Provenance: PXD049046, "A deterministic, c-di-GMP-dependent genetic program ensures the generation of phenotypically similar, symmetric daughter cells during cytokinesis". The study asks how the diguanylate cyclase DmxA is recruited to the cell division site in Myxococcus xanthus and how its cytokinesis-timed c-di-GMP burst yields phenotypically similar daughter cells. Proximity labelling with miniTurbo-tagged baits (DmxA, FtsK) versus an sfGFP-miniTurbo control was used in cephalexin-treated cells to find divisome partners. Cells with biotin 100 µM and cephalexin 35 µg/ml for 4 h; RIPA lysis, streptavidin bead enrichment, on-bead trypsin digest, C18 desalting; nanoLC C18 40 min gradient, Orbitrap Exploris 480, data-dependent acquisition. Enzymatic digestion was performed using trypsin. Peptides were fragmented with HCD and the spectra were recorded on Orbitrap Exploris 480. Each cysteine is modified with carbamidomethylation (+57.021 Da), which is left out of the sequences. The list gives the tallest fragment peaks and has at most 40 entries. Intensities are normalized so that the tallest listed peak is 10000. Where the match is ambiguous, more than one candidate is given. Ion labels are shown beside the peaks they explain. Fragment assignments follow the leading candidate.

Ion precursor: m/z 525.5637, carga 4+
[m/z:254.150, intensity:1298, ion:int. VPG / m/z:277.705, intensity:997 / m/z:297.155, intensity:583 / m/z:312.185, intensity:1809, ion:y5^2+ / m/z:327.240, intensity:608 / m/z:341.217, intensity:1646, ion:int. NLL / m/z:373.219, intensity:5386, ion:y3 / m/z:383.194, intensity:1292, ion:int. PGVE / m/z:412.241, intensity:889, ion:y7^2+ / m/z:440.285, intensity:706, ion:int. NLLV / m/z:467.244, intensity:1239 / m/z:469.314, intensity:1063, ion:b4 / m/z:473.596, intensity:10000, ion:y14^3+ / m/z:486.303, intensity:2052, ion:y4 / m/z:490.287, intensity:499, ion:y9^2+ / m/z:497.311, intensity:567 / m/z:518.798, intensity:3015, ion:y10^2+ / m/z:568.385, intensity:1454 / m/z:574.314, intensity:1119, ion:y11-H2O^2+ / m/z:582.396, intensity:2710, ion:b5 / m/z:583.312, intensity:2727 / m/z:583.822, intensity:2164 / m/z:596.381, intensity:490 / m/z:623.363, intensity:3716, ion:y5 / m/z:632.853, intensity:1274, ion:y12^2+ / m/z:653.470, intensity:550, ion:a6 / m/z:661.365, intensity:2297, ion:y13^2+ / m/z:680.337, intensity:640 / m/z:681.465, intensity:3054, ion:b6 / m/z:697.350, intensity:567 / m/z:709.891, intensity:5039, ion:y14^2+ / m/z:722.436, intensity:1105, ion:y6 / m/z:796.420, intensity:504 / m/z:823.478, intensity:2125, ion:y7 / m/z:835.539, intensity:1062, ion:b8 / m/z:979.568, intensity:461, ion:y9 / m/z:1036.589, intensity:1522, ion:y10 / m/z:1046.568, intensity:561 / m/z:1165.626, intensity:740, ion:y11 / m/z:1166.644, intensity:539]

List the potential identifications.
LKNLLVPGVEGGVTVHIPTR
Reliability: high, 99%
Alternative assignments: none in contention

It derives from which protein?
Aconitate hydratase (acnA, A0A7Y4IGI1), residues 744 to 763 (other genes whose proteins hold it: 1).

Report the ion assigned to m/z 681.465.
Assignment for m/z 681.465: b6, i.e. the first 6 residues (LKNLLV), charge 1+.

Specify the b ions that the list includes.
b4, b5, b6 and b8.

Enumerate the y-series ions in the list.
y3, y4, y5, y6, y7, y9, y10, y11, y12, y13 and y14.